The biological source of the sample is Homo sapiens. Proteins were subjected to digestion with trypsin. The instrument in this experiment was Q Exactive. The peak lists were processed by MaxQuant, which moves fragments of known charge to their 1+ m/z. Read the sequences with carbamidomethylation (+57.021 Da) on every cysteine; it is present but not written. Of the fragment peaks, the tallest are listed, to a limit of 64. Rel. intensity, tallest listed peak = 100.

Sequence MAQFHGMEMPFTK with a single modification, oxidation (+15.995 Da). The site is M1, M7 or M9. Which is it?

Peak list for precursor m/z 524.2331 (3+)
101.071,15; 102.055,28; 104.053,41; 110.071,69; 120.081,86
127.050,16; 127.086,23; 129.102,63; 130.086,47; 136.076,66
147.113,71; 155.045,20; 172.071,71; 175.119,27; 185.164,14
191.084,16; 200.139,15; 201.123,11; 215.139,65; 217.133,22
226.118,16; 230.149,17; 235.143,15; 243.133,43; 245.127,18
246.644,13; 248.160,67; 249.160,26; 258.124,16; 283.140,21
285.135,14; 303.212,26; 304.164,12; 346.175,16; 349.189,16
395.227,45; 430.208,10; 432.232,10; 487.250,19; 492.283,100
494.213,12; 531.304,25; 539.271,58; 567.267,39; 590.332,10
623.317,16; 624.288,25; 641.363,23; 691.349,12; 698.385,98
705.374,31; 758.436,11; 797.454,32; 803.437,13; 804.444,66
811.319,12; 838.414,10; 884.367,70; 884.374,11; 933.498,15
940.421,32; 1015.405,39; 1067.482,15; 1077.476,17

The modified residue is M1: M(ox)AQFHGMEMPFTK. Agreement with b4 at 494.213, y8 at 940.421 and y9 at 1077.476 is found for M1 but not for M7. The ions y5 at 623.317, y8 at 940.421 and y9 at 1077.476 fit M1 and not M9.

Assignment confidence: 95%
Fragment annotation:
147.113	y1
248.160	y2
395.227	y3
492.283	y4
246.644	y4(2+)
623.317	y5
940.421	y8
1077.476	y9
494.213	b4
129.102	y1-H2O
130.086	y1-NH3
230.149	y2-H2O
283.140	b3-CH4SO
430.208	b4-CH4SO
567.267	b5-CH4SO
624.288	b6-CH4SO
884.367	b8-CH4SO
1015.405	b9-CH4SO
191.084	a2
346.175	internal-PFT
101.071	immonium Q
102.055	immonium E
104.053	immonium M
110.071	immonium H
120.081	immonium F